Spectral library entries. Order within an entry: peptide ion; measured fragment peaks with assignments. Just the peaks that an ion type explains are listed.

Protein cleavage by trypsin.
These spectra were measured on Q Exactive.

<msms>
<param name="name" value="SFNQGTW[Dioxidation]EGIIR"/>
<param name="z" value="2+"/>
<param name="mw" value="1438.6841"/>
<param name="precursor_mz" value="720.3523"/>
<MZ>101.071 102.056 120.081 143.119 171.114 175.120 187.072 207.113 235.108 243.109 271.178 288.204 458.309 587.356 788.394 805.422 906.466 945.477 963.491 1073.540 1091.549 1205.592</MZ>
<I>13 6 63 5 5 61 7 100 15 17 5 21 31 6 19 8 13 5 88 5 11 10</I>
<assignment>"Imm-Q" "Imm-E" "Imm-F" "int GI-CO" "int GI" "y(1)" "int EG" "a(2)" "b(2)" "int NQ" "y(2)-NH3" "y(2)" "y(4)" "y(5)" "y(6)-NH3" "y(6)" "y(7)" "y(8)-H2O" "y(8)" "y(9)-H2O" "y(9)" "y(10)"</assignment>
</msms>
Match confidence: 90%

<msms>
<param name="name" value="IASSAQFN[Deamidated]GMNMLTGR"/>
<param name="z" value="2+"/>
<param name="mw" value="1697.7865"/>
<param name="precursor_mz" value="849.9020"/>
<MZ>101.071 120.081 147.077 157.061 157.134 158.092 159.076 175.072 175.119 185.129 200.103 215.115 215.137 228.098 232.139 246.110 254.151 272.160 287.135 316.161 317.146 333.189 341.183 429.246 446.269 577.310 626.282 674.319 691.353 822.392 879.418 977.413 994.446 1124.504 1141.513 1252.529 1269.566 1340.582 1427.624 1514.675</MZ>
<I>11 13 2 8 21 2 10 5 14 32 17 3 2 22 11 6 6 12 5 3 5 17 5 3 13 13 7 3 9 6 98 10 100 4 98 12 41 16 6 5</I>
<assignment>"Imm-Q" "Imm-F" "int SS-CO" "int SS-H2O" "a(2)" "y(1)-NH3" "int AS" "int SS" "y(1)" "b(2)" "int AQ" "y(2)-NH3" "int LT" "int ASS-H2O" "y(2)" "int ASS" "b(3)-H2O" "b(3)" "int SAQ" "y(3)-NH3" "int ASSA" "y(3)" "b(4)-H2O" "y(4)-NH3" "y(4)" "y(5)" "y(11)-H2O 2+" "y(6)-NH3" "y(6)" "y(7)" "y(8)" "y(9)-NH3" "y(9)" "y(10)-NH3" "y(10)" "y(11)-NH3" "y(11)" "y(12)" "y(13)" "y(14)"</assignment>
</msms>
Match confidence: 99%

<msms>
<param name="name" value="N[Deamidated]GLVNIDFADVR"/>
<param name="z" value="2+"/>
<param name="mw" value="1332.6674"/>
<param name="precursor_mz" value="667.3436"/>
<MZ>112.088 120.081 145.061 173.056 175.120 185.165 200.140 201.124 213.160 214.119 228.135 229.118 235.108 257.161 258.145 263.103 274.188 286.141 334.141 343.163 357.213 372.187 385.208 389.216 449.167 482.225 607.323 722.349 835.439 949.482 1048.544</MZ>
<I>2 66 3 7 23 9 7 3 3 5 5 3 2 3 25 10 100 26 3 3 8 2 4 3 2 2 34 28 13 54 15</I>
<assignment>"Imm-R-NH3" "Imm-F" "a(2)" "b(2)" "y(1)" "int LV-CO" "int NI-CO" "int ID-CO" "int LV" "int VN" "int NI" "int ID" "int DF-CO" "y(2)-NH3" "a(3)" "int DF" "y(2)" "b(3)" "int DFA" "int NID" "a(4)" "y(3)-NH3" "b(4)" "y(3)" "int DFAD" "b(5)-NH3" "y(5)" "y(6)" "y(7)" "y(8)" "y(9)"</assignment>
</msms>
Match confidence: 98%

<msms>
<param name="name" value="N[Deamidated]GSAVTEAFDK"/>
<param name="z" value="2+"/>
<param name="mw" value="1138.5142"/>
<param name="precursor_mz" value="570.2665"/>
<MZ>102.056 120.081 129.103 145.061 147.113 173.056 198.088 216.098 232.097 242.078 244.130 258.145 260.089 262.140 302.135 313.115 331.126 334.140 401.205 409.211 449.206 480.246 591.281 609.290 710.335 809.411 880.438</MZ>
<I>14 51 71 24 74 35 19 41 3 88 14 6 21 65 35 45 11 5 7 44 4 53 12 19 100 63 7</I>
<assignment>"Imm-E" "Imm-F" "y(1)-H2O" "a(2)" "y(1)" "b(2)" "int GSA-H2O" "int GSA" "a(3)" "b(3)-H2O" "y(2)-H2O" "int SAV" "b(3)" "y(2)" "int TEA" "b(4)-H2O" "b(4)" "int AFD" "int AVTE" "y(3)" "int TEAF" "y(4)" "y(5)-H2O" "y(5)" "y(6)" "y(7)" "y(8)"</assignment>
</msms>
Match confidence: 99%

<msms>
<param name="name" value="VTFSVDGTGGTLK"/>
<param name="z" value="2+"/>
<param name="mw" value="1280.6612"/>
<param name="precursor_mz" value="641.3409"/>
<MZ>120.082 129.103 130.087 147.113 159.077 159.113 173.129 183.113 187.109 187.145 197.130 198.088 201.124 207.114 215.139 216.099 217.098 221.129 231.115 235.109 249.124 260.198 274.103 318.146 330.182 336.157 348.192 361.246 400.256 417.215 418.268 435.223 457.278 475.289 576.335 615.348 633.360 730.374 748.389 829.442 847.456 916.485 917.471 934.485 1081.559</MZ>
<I>100 19 9 13 4 7 31 17 5 3 8 4 28 9 3 5 2 25 2 10 7 10 2 9 5 4 2 5 1 6 5 5 1 15 5 4 39 7 46 1 20 7 2 37 15</I>
<assignment>"Imm-F" "y(1)-H2O" "y(1)-NH3" "y(1)" "int GT" "int SV-CO" "a(2)" "b(2)-H2O" "int SV" "int TL-CO" "int TL-H2O" "int GTG-H2O" "b(2)" "int FS-CO" "int TL" "int GTG" "int FS-H2O" "int TF-CO" "int TF-H2O" "int FS" "int TF" "y(2)" "int DGT" "int TFS-H2O" "b(3)-H2O" "int TFS" "b(3)" "y(3)" "y(4)-H2O" "b(4)-H2O" "y(4)" "b(4)" "y(5)-H2O" "y(5)" "y(6)" "y(7)-H2O" "y(7)" "y(8)-H2O" "y(8)" "y(9)-H2O" "y(9)" "y(10)-H2O" "y(10)-NH3" "y(10)" "y(11)"</assignment>
</msms>
Match confidence: 99%